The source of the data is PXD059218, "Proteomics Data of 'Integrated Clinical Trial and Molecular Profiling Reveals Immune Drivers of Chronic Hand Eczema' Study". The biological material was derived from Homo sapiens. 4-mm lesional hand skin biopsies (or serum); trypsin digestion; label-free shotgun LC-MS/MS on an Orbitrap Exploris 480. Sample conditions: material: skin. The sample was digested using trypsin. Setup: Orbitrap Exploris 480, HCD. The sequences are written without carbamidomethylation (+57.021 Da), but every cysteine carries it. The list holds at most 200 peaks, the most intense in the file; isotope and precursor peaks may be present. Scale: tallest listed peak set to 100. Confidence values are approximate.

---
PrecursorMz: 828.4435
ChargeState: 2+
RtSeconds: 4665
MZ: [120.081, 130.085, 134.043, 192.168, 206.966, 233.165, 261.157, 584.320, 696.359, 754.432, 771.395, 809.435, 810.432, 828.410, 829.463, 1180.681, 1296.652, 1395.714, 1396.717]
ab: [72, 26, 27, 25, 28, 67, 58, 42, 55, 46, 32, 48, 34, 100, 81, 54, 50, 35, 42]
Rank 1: LFVDGQEIAVVYFR [0.90]
Mods: none; Chemical formula: C79H118N18O21; Error: +0.3 ppm; From protein: Glutathione synthetase (GSS, P48637); Position in protein: 254-267
Annotated peaks: y4 584.320, y6 +AV 754.432, y11 1296.652, y12 +V 1395.714, b2 +LF 261.157, a2 233.165, F immonium 120.081, y12 isotope 1396.717